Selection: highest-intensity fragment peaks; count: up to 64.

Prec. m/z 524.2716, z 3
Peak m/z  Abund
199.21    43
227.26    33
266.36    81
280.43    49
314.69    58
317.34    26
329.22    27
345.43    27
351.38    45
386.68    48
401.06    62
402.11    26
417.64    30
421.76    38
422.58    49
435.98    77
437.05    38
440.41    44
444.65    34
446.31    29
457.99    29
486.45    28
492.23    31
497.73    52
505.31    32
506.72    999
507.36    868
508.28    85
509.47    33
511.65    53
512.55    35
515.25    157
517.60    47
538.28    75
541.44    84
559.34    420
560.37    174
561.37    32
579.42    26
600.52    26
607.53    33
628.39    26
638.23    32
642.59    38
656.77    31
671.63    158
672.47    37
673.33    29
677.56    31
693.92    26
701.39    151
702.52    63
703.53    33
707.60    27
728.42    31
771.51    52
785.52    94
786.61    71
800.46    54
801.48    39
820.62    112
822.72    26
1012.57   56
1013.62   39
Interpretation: TKDTIPDVYDYLK
Match confidence: almost certain, 99%
Next best: -
Formula: C72H111N15O24
Precursor mass error: +0.2 ppm
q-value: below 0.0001
Measured neutral mass: 1569.793 Da
What each peak is:
- b4, 446.31
- y8++, 506.72
- y4, 538.28
- b5-H2O, 541.44
- b5, 559.34
- b5 iso1, 560.37
- y11++, 671.63
- y5, 701.39
- y5 iso1, 702.52
- b7, 771.51
- y6, 800.46
- y8, 1012.57
- y8 iso1, 1013.62

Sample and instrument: Organisms in this study: Bathymodiolus thermophilus and Bathymodiolus azoricus. Experimental condition: material: gill tissue. Enzymatic digestion was performed using trypsin. Fragment m/z values are accurate only to about 0.5.